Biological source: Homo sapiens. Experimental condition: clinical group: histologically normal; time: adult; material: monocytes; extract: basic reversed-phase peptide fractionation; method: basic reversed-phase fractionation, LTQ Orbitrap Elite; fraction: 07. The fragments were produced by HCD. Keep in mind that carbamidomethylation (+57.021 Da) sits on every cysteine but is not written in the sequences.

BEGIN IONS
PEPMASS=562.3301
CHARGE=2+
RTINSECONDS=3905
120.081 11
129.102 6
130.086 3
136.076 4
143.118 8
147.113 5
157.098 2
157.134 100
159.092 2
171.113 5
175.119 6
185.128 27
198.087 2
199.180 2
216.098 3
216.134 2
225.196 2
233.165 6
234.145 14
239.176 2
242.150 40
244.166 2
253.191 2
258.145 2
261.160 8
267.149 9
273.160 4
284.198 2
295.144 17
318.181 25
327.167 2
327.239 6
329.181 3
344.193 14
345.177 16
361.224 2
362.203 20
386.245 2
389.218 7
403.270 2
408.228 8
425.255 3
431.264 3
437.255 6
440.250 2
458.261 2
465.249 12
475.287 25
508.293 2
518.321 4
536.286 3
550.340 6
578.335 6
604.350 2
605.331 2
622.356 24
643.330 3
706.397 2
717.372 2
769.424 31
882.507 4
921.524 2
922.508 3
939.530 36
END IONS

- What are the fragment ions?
  147.11 y1 +K; 234.15 y2 +S; 362.20 y3 +Q; 475.29 y4 +L; 622.36 y5 +F; 769.42 y6 +F; 882.51 y7 +L; 939.53 y8 +G; 185.13 b2 +AI; 242.15 b3 +G; 129.10 y1-H2O; 130.09 y1-NH3; 216.13 y2-H2O; 344.19 y3-H2O; 345.18 y3-NH3; 458.26 y4-NH3; 604.35 y5-H2O; 605.33 y5-NH3; 921.52 y8-H2O; 922.51 y8-NH3; 157.13 a2; 143.12 IG-CO internal; 171.11 IG internal; 198.09 QS-H2O internal; 216.10 QS internal; 233.17 LF-CO internal; 261.16 LF internal; 267.15 FF-CO internal; 284.20 IGL internal; 295.14 FF internal; 318.18 GLF internal; 329.18 LQS internal; 389.22 FLQ internal; 408.23 LFF internal; 431.26 IGLF internal; 465.25 GLFF internal; 536.29 FFLQ internal; 120.08 imm(F)

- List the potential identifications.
  AIGLFFLQSK [secure, 99%]

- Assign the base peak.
  m/z 157.134 is assigned as a2, that is, the first 2 residues (AI), charge 1+, minus CO.

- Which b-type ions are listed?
  b2 and b3.

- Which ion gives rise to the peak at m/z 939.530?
  m/z 939.530 is assigned as y8, that is, the last 8 residues (GLFFLQSK), charge 1+.